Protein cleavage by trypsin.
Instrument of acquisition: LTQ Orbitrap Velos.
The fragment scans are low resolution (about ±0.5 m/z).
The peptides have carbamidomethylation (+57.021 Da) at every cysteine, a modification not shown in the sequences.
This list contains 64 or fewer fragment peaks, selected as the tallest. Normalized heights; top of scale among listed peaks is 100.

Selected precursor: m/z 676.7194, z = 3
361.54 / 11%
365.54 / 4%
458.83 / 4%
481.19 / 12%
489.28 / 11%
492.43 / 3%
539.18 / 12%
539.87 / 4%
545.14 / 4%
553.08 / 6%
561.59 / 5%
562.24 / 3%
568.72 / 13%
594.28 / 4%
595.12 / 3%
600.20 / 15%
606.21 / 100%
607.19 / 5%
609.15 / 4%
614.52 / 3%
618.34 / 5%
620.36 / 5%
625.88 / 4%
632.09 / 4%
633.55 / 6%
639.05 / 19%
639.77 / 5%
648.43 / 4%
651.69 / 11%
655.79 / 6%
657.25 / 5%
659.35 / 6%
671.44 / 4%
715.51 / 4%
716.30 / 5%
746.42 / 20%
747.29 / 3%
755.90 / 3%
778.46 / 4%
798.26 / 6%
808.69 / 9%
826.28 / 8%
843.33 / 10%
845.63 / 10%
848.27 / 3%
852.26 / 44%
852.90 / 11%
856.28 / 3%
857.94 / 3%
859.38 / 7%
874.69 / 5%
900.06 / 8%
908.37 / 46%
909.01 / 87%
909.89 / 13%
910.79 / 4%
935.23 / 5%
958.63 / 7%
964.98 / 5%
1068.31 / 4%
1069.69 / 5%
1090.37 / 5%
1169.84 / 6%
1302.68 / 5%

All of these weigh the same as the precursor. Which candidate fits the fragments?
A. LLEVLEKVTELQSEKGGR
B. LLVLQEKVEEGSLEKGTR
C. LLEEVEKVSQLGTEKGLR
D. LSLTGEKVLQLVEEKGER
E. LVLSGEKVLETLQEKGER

E - LVLSGEKVLETLQEKGER.

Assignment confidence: 99%
Peaks accounted for: 481.19: y8 2+, 489.28: y4, 568.72: y15 3+, 600.20: y5-H2O or y16-H2O 3+, 606.21: y16 3+, 618.34: y5, 639.05: y17 3+, 651.69: y11 2+, 715.51: y12 2+, 746.42: y6, 747.29: y6 isotope, 808.69: y14 2+, 843.33: y15-H2O 2+ or y15-NH3 2+, 852.26: y15 2+, 859.38: y7, 908.37: y16 2+, 1169.84: b11